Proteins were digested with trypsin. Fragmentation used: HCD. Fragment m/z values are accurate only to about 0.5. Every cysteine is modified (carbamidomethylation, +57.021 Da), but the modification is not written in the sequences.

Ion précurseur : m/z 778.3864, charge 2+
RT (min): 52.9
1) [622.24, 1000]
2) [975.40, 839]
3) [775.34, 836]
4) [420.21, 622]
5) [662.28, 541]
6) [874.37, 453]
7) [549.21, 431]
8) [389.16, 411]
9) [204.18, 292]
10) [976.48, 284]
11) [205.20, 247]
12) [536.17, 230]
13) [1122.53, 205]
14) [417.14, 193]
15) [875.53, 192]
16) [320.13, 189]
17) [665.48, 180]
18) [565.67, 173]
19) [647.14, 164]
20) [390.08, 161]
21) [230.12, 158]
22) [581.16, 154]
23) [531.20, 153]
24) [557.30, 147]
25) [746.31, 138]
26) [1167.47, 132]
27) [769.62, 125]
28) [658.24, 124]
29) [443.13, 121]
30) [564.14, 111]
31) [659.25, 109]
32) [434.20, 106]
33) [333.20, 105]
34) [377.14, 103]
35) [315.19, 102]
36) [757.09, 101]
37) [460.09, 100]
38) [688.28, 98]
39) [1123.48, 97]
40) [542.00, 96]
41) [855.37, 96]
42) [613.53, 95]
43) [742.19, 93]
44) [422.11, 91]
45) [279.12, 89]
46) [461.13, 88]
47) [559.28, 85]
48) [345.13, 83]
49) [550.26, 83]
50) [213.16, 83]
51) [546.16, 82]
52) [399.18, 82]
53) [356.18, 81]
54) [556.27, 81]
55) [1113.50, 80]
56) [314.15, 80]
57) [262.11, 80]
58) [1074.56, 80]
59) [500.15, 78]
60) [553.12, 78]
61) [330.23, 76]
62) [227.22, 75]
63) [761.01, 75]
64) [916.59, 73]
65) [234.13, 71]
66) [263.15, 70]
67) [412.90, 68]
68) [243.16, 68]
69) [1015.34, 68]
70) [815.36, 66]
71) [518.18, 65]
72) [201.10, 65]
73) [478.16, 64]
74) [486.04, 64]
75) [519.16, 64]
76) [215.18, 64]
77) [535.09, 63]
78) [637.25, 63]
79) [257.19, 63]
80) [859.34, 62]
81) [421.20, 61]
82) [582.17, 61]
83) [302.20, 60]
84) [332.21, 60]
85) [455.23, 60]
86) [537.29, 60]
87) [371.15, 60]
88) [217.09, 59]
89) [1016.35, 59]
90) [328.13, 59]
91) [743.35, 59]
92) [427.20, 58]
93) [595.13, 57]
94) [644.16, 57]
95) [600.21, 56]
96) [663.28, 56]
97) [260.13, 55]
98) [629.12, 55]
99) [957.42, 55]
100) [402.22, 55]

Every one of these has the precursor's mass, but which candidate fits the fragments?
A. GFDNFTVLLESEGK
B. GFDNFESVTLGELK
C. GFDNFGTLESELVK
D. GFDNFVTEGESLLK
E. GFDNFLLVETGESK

A

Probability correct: 99%
Identified fragments: {"204.18": "y(2)", "302.20": "b(3)-H2O", "315.19": "y(3)-H2O", "320.13": "b(3)", "333.20": "y(3)", "402.22": "y(4)-H2O", "417.14": "b(4)-NH3", "420.21": "y(4)", "421.20": "y(4) iso1", "434.20": "b(4)", "531.20": "y(5)-H2O", "549.21": "y(5)", "550.26": "y(5) iso1", "564.14": "b(5)-NH3", "581.16": "b(5)", "582.17": "b(5) iso1", "662.28": "y(6)", "663.28": "y(6) iso1", "769.62": "parent-H2O++", "775.34": "y(7)", "874.37": "y(8)", "875.53": "y(8) iso1", "957.42": "y(9)-H2O", "975.40": "y(9)", "976.48": "y(9) iso1", "1122.53": "y(10)", "1123.48": "y(10) iso1"}